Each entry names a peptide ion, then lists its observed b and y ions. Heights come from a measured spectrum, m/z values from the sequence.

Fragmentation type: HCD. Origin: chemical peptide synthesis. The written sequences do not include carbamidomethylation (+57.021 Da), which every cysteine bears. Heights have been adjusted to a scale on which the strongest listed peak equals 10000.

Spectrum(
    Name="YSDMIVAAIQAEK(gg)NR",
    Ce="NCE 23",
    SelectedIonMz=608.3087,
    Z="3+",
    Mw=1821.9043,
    msms=[
    (175.119,1100,"y(1)"),
    (251.103,4199,"b(2)"),
    (289.162,1100,"y(2)"),
    (366.130,3201,"b(3)"),
    (430.223,1500,"y(6)++"),
    (486.765,1600,"y(7)++"),
    (497.170,1500,"b(4)"),
    (522.283,1300,"y(8)++"),
    (531.300,1899,"y(3)"),
    (557.802,3999,"y(9)++"),
    (607.336,5298,"y(10)++"),
    (610.254,2800,"b(5)"),
    (660.342,3601,"y(4)"),
    (663.878,4600,"y(11)++"),
    (709.323,1300,"b(6)"),
    (729.398,2300,"y(12)++"),
    (731.379,6299,"y(5)"),
    (780.360,1300,"b(7)"),
    (786.912,10000,"y(13)++"),
    (830.428,5698,"y(14)++"),
    (851.397,3401,"b(8)"),
    (859.438,5498,"y(6)"),
    (972.522,2200,"y(7)"),
    (1114.596,1400,"y(9)")
]
)

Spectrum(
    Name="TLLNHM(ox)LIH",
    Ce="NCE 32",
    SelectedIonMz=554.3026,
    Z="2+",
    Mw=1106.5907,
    msms=[
    (156.077,10000,"y(1)"),
    (215.139,3000,"b(2)"),
    (269.161,700,"y(2)"),
    (328.223,300,"b(3)"),
    (333.673,400,"y(5)++"),
    (382.245,400,"y(3)"),
    (390.695,500,"y(6)++"),
    (447.237,1200,"y(7)++"),
    (503.779,400,"y(8)++"),
    (529.280,600,"y(4)"),
    (579.325,500,"b(5)"),
    (666.339,900,"y(5)"),
    (726.360,700,"b(6)"),
    (780.382,1000,"y(6)"),
    (839.444,900,"b(7)"),
    (893.466,1100,"y(7)"),
    (952.528,700,"b(8)")
]
)

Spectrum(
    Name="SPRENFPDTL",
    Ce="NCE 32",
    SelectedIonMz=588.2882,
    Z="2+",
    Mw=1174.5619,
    msms=[
    (132.102,1200,"y(1)"),
    (185.092,400,"b(2)"),
    (233.150,2600,"y(2)"),
    (292.643,200,"b(5)++"),
    (341.193,300,"b(3)"),
    (348.177,100,"y(3)"),
    (366.177,400,"b(6)++"),
    (414.704,400,"b(7)++"),
    (445.229,1899,"y(4)"),
    (470.236,200,"b(4)"),
    (472.217,500,"b(8)++"),
    (522.741,200,"b(9)++"),
    (584.279,2400,"b(5)"),
    (592.298,200,"y(5)"),
    (731.347,10000,"b(6)"),
    (943.427,5698,"b(8)"),
    (991.484,400,"y(8)"),
    (1044.474,1100,"b(9)")
]
)

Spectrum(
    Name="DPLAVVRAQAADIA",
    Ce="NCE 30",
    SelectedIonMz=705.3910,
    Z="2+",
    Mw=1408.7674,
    msms=[
    (203.139,2200,"y(2)"),
    (213.087,2300,"b(2)"),
    (326.171,4900,"b(3)"),
    (397.208,6699,"b(4)"),
    (460.240,500,"y(5)"),
    (475.775,900,"b(9)++"),
    (496.277,2700,"b(5)"),
    (511.293,2200,"b(10)++"),
    (546.812,1300,"b(11)++"),
    (595.345,1200,"b(6)"),
    (604.325,3999,"b(12)++"),
    (751.446,600,"b(7)"),
    (815.437,1500,"y(8)"),
    (822.483,700,"b(8)"),
    (914.505,2800,"y(9)"),
    (950.542,2000,"b(9)"),
    (1013.574,3301,"y(10)"),
    (1021.579,800,"b(10)"),
    (1084.611,2500,"y(11)"),
    (1092.616,2600,"b(11)"),
    (1197.695,1600,"y(12)"),
    (1207.643,10000,"b(12)")
]
)